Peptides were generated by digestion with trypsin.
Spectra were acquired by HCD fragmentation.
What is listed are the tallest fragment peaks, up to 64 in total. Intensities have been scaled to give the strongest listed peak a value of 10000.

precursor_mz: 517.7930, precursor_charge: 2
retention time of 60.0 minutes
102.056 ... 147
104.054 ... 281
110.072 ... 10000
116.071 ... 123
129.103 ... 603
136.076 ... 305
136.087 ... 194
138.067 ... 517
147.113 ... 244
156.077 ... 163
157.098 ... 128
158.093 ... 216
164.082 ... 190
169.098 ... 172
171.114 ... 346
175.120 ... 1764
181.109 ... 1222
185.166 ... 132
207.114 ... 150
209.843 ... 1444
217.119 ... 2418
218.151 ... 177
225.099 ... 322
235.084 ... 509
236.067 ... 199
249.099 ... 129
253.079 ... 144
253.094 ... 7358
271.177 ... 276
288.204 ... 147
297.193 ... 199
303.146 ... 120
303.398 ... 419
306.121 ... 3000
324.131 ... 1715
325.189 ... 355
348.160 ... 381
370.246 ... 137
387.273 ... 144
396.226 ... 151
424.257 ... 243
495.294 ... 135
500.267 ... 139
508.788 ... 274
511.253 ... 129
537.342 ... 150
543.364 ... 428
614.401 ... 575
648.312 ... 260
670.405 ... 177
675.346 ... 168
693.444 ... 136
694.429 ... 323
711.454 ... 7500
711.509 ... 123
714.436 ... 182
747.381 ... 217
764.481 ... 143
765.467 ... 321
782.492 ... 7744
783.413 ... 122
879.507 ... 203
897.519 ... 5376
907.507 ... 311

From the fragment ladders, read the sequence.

The precursor, m/z 517.7930 with charge state 2+, has neutral mass 1033.571 Da.

Series: y; read from: C-terminus; start: water plus a proton (19.018):
y1 175.120: +156.102 = R
y2 288.204: +113.084 = L/I
y3 387.273: +99.069 = V
y? 543.364: +156.091 = a gap (could be R, or G + V, in either order)
y? 614.401: +71.037 = A
y? 711.454: +97.053 = P
y? 782.492: +71.038 = A
y? 897.519: +115.027 = D
From the final y ion to the whole peptide (MH+): 137.06 = H

The b series goes from the N-terminus, and its starting value is a proton (1.007):
b2 253.094: +252.087 = a gap (could be D + H, in either order)
b3 324.131: +71.037 = A
b? 648.312: +324.181 = an unread stretch
b? 747.381: +99.069 = V
(MH+ - H2O) less the final b ion: 269.19 = a gap (could be L/I + R, in either order)

Combined: HDAPA[gap 156.091]VLR. These steps give only the mass of each gap. L is written for L/I.

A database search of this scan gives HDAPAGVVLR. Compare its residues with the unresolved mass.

GV weighs 156.090, for the gap of 156.091.
Calculated mass 1033.567 Da; observed 1033.571 Da.

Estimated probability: 99%
Fragment matches:
ion	m/z
imm. H	110.072
internal GV-CO	129.103
internal GV	157.098
y1-NH3	158.093
internal AP	169.098
y1	175.120
a2	225.099
b2-H2O	235.084
b2	253.094
y2-NH3	271.177
y2	288.204
b3-H2O	306.121
b3	324.131
internal PAGV	325.189
y3-NH3	370.246
y3	387.273
internal PAGVV	424.257
parent-H2O 2+	508.788
internal PAGVVL	537.342
y5	543.364
y6	614.401
b7	648.312
y7-NH3	694.429
y7	711.454
b8	747.381
y8-NH3	765.467
y8	782.492
y9-H2O	879.507
y9	897.519